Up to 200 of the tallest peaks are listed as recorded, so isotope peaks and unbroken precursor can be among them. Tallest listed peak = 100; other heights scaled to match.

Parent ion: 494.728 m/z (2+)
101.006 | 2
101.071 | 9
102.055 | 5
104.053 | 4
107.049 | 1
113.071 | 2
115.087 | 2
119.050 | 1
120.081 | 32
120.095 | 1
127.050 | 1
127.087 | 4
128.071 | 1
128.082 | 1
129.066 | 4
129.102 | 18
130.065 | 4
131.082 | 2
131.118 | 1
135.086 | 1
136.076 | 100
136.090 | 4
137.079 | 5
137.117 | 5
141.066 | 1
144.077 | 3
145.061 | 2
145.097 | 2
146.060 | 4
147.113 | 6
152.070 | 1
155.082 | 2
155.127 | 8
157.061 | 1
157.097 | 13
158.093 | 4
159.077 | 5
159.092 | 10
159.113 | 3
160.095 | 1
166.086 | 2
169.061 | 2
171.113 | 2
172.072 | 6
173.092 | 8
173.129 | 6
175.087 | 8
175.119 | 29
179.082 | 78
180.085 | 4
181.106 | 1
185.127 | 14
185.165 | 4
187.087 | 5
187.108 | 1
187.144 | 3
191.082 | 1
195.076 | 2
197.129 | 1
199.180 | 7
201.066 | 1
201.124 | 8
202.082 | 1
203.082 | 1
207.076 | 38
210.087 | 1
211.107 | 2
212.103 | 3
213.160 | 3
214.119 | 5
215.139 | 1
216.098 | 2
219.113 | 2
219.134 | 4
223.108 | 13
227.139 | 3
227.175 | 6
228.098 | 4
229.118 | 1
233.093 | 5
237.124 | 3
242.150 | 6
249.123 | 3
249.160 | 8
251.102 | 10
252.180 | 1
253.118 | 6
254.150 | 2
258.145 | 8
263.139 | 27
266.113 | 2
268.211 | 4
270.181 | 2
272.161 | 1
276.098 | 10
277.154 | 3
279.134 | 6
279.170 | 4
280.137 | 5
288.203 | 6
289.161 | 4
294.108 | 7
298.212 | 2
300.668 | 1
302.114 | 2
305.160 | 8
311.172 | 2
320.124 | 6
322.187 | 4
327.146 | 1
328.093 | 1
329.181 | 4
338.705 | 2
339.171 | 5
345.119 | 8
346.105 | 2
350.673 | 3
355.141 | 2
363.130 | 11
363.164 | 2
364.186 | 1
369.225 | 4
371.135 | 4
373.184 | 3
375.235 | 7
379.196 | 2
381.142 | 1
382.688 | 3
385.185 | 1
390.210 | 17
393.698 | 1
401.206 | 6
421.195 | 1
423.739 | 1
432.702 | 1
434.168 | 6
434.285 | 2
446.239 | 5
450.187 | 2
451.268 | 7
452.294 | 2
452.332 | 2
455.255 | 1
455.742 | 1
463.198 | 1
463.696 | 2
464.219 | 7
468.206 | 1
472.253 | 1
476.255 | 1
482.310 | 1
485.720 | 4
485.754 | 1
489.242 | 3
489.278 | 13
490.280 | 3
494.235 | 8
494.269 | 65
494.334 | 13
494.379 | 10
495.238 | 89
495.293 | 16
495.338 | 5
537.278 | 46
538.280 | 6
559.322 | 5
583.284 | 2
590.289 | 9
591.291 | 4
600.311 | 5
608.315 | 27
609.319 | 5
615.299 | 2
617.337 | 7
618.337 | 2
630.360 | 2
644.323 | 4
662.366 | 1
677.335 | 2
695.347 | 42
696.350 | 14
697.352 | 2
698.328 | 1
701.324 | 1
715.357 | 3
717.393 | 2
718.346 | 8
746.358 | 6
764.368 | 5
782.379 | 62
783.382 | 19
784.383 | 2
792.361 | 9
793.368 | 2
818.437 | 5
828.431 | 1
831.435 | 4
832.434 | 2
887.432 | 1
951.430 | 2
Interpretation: [+43.0058]-YSSAFTNR (99%)
PTMs: carbamylation on the N-terminus
Formula: C42H61N13O15
Calculated monoisotopic mass: 987.4410 Da
Matched intensity: 43%
Bond coverage: 7 of 7
Source protein: Dolichyl-diphosphooligosaccharide--protein glycosyltransferase subunit MAGT1 (MAGT1, Q9H0U3)
Protein positions: 106-113
Identified fragments: 120.081: Imm-F, 131.082: internal-SA-CO, 136.076: Imm-Y, 137.079: Imm-Y 13C, 141.066: internal-SA-H2O, 158.093: y1-NH3, 159.077: internal-SA, 175.119: y1, 179.082: a1, 180.085: a1 13C, 207.076: b1, 216.098: internal-TN, 219.113: internal-AF, 249.123: internal-FT, 266.113: a2, 276.098: b2-H2O, 289.161: y2, 294.108: b2, 339.171: y6-H2O++, 363.130: b3-H2O, 363.164: internal-FTN, 373.184: y3-NH3, 381.142: b3, 382.688: y7-H2O++, 390.210: y3, 434.168: b4-H2O, 485.720: precursor-H2O++, 537.278: y4, 538.280: y4 13C, 608.315: y5, 609.319: y5 13C, 677.335: y6-H2O, 695.347: y6, 696.350: y6 13C, 697.352: y6 13C2, 764.368: y7-H2O, 782.379: y7, 783.382: y7 13C, 784.383: y7 13C2

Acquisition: This one is from Homo sapiens. Recorded for this sample: material: cells; strain: 143B.TK- and its rho0 derivative (mixed); method: SILAC labelling, Q Exactive; silac mix: rho0 cells versus parental 143B.TK- cells. Protease for the digest: trypsin. Fragmentation technique: HCD.